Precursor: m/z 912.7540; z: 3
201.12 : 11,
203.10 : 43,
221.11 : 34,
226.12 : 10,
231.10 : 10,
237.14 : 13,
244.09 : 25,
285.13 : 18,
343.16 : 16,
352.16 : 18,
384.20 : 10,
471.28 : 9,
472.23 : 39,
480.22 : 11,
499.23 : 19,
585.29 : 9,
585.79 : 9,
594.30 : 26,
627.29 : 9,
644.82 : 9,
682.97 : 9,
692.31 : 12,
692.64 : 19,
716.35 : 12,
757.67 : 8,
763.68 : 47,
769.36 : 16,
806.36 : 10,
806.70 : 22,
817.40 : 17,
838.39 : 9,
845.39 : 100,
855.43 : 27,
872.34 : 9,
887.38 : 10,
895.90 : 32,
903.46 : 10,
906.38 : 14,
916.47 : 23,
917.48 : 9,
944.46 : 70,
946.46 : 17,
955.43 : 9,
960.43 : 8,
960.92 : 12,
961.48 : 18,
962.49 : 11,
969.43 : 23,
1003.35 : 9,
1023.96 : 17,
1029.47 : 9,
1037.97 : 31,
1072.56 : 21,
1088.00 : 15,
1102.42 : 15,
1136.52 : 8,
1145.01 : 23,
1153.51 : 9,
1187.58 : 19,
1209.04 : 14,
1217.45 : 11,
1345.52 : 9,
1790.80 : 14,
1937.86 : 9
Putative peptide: WERPFEVKDTEEEDFHVDQVTT
Confidence in the match: 0.99
Modified residues: none; Elemental formula: C121H174N30O43; Monoisotopic mass: 2735.2351 Da; Share of listed intensity explained: 67%; Bond coverage: 14 of 21; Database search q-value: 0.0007; Protein: Alpha-1-antitrypsin (SERPINA1, P01009); Protein positions: 218-239; Protein's organism: Homo sapiens
Identified fragments: 201.12 is VT internal | 203.10 is y2-H2O | 221.11 is y2 | 231.10 is TE internal | 237.14 is HV internal | 244.09 is DQ internal | 285.13 is FH internal | 343.16 is VDQ internal | 352.16 is HVD internal | 384.20 is FHV internal | 472.23 is b3 | 480.22 is HVDQ internal | 499.23 is DFHV internal | 585.29 is b9-H2O^2 | 585.79 is b9-NH3^2 | 594.30 is b9^2 | 644.82 is b10^2 | 716.35 is b5 | 817.40 is a6 | 838.39 is b13^2 | 845.39 is b6 | 887.38 is b14-NH3^2 | 895.90 is b14^2 | 916.47 is a7 | 944.46 is b7 | 946.46 is y8 | 960.43 is b15-H2O^2 | 960.92 is b15-NH3^2 | 969.43 is b15^2 | 1037.97 is b16^2 | 1072.56 is b8 | 1145.01 is b18^2 | 1187.58 is b9 | 1209.04 is b19^2 | 1790.80 is b14 | 1937.86 is b15

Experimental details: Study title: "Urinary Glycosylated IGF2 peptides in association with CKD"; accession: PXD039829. This one is from Homo sapiens. Sample conditions: material: urine; method: CE-MS/MS, Orbitrap Velos, positive mode, HCD. Note that the peptides were measured with no protease digestion.